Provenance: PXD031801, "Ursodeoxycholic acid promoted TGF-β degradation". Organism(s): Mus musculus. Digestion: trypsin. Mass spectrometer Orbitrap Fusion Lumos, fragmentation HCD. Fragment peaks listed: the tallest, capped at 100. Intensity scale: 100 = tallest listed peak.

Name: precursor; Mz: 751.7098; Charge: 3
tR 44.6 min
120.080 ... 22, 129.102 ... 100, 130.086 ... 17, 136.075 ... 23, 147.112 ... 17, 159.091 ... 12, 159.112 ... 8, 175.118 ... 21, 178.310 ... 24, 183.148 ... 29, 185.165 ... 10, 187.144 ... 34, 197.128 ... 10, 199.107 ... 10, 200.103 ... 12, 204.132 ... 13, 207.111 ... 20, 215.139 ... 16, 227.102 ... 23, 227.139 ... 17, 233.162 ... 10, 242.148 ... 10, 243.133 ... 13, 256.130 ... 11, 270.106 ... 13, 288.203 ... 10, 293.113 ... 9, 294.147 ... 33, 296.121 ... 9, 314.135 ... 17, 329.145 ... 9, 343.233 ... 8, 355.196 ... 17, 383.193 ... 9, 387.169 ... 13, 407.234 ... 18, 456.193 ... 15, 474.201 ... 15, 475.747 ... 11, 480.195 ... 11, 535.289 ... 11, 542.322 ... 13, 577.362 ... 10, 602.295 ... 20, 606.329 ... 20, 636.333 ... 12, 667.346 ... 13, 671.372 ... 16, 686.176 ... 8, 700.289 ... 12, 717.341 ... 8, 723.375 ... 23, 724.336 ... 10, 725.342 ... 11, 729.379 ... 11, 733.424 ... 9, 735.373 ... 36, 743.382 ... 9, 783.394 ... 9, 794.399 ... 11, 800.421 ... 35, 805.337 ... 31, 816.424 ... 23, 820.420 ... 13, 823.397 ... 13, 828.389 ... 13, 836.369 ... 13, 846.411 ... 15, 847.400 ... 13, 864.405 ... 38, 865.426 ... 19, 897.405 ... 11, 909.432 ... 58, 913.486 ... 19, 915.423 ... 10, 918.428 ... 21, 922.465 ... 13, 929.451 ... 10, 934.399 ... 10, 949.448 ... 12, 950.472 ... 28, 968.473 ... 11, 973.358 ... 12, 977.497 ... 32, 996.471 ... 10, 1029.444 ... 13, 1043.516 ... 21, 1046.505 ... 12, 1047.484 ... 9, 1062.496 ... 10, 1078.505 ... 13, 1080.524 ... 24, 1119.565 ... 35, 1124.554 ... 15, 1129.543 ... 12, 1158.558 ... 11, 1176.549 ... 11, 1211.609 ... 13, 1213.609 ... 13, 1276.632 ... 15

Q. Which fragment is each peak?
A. immonium F = 120.080; y1-H2O = 129.102; y1-NH3 = 130.086; y1 = 147.112; a2 = 187.144; b2-H2O = 197.128; b2 = 215.139; int PGT = 256.130; y2 = 294.147; int SPE-H2O = 296.121; int SPE = 314.135; int EAQ = 329.145; b3 = 343.233; int PGTM = 387.169; y3 = 407.234; int PGTMS = 474.201; y4 = 535.289; y5 = 606.329; y6-CH4SO = 671.372; y6 = 735.373; b8 = 816.424; y14^2 = 828.389; y7-H2O = 846.411; y7-NH3 = 847.400; y7 = 864.405; b9 = 913.486; b17-NH3^2 = 915.423; y8 = 977.497; y9 = 1124.554; b11 = 1129.543; y10 = 1211.609; b12 = 1276.632

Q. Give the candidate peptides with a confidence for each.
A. TLKPGTMSPESFLEEAQIM[Oxidation]K
Chance of being right: 99%
Alternatives: none

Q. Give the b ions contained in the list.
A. b2, b3, b8, b9, b11 and b12.

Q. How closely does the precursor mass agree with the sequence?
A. Taking 751.7096 as the calculated m/z, the error equals +0.3 ppm.